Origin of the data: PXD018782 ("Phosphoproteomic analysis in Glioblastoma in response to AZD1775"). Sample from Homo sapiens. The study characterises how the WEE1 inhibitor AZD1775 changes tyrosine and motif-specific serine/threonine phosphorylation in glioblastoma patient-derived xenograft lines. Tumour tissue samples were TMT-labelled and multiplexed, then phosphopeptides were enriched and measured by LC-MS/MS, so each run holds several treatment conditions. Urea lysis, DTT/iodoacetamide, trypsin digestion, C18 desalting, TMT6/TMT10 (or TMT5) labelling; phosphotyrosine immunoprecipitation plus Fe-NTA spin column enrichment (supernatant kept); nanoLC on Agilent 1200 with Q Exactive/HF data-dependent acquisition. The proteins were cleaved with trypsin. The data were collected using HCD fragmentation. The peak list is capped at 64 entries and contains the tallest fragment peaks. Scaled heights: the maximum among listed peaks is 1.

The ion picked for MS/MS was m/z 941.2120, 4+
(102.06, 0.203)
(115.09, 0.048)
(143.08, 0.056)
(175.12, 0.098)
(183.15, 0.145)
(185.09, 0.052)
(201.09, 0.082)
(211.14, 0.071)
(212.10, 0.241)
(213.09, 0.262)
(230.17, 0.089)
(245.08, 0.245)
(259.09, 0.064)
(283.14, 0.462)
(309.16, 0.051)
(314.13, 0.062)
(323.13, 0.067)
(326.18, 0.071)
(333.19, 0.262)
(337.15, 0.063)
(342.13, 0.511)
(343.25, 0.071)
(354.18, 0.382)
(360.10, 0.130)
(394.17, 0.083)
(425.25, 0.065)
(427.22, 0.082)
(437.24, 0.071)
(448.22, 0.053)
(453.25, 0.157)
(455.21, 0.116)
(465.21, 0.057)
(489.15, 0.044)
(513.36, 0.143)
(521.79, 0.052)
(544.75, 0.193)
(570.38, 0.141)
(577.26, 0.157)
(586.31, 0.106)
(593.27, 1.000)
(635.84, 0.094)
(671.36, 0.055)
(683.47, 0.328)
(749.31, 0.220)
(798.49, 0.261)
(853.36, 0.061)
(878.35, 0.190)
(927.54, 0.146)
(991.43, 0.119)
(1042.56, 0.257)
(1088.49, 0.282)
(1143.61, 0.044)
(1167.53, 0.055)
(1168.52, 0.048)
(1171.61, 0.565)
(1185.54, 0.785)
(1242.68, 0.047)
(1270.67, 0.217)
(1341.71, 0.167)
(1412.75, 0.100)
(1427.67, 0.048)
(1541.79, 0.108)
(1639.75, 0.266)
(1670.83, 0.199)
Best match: (+229.16)-LGLGIDEDEVAAEEPNAAVPDEIPPLEGDEDASR
Posterior probability: 0.99
Elemental formula: C157[13C]4H254N39[15N]O63
Calculated monoisotopic mass: 3760.8006 Da
Precursor error: +4.9 ppm
Source protein: Heat shock protein HSP 90-beta (HSP90AB1, P08238)
Protein positions: 686-719
Neutral mass: 3760.819 Da
Assignments:
| m/z | ion |
|---|---|
| 102.06 | immonium E |
| 115.09 | AA-CO internal |
| 143.08 | AA internal |
| 175.12 | y1 |
| 183.15 | IP-CO internal |
| 185.09 | PD-CO internal |
| 201.09 | AE internal |
| 211.14 | IP internal |
| 212.10 | PN internal |
| 213.09 | PD internal |
| 230.17 | tag ion |
| 245.08 | DE internal |
| 259.09 | EE internal |
| 283.14 | PNA internal |
| 333.19 | y3 |
| 342.13 | PDE internal |
| 343.25 | b1 |
| 354.18 | PNAA internal |
| 360.10 | DED internal |
| 437.24 | EIPP internal |
| 448.22 | y4 |
| 453.25 | PNAAV internal |
| 455.21 | PDEI internal |
| 489.15 | DEDE internal |
| 513.36 | b3 |
| 544.75 | y10++ |
| 570.38 | b4 |
| 577.26 | y5 |
| 593.27 | y11++ |
| 683.47 | b5 |
| 749.31 | y7 |
| 798.49 | b6 |
| 878.35 | y8 |
| 927.54 | b7 |
| 991.43 | y9 |
| 1042.56 | b8 |
| 1088.49 | y10 |
| 1143.61 | a9 |
| 1167.53 | y11-H2O |
| 1168.52 | y11-NH3 |
| 1171.61 | b9 |
| 1185.54 | y11 |
| 1242.68 | a10 |
| 1270.67 | b10 |
| 1341.71 | b11 |
| 1412.75 | b12 |
| 1427.67 | y13 |
| 1541.79 | b13 |
| 1639.75 | y15 |
| 1670.83 | b14 |